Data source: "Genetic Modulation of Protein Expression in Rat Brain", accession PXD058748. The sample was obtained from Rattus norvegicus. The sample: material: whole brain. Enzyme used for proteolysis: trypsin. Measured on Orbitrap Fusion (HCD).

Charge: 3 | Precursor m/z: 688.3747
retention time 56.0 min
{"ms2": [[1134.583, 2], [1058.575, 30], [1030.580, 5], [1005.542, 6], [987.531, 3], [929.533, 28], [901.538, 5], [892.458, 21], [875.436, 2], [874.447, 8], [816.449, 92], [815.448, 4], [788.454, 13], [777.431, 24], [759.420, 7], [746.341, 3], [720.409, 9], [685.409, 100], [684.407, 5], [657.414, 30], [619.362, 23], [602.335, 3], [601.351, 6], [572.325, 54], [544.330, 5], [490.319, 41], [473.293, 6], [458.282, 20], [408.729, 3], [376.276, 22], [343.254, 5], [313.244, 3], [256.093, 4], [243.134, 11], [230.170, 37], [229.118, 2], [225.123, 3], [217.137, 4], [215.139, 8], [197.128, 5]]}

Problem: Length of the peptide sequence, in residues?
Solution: 14 residues in total.

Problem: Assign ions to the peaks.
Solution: y1 376.276, y2 490.319, y3 619.362, y4 720.409, y5 777.431, y6 892.458, y7 1005.542, y8 1134.583, b1 343.254, b2 458.282, b3 572.325, b4 685.409, b5 816.449, b6 929.533, b7 1058.575, y2-NH3 473.293, y3-H2O 601.351, y3-NH3 602.335, y5-H2O 759.420, y6-H2O 874.447, y6-NH3 875.436, y7-H2O 987.531, a3 544.330, a4 657.414, a5 788.454, a6 901.538, a7 1030.580, internal LE-CO 215.139, internal LE-H2O 225.123, internal LD 229.118, internal LE 243.134, tag ion 230.170

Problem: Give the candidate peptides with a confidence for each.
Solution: [TMT6plex]-LDNLMLELDGTENK[TMT6plex]
ID confidence: 0.99
Runners-up: nothing close

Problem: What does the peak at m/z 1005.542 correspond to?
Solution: The annotation at m/z 1005.542 is y7, which stands for the last 7 residues (LDGTENK), charge 1+.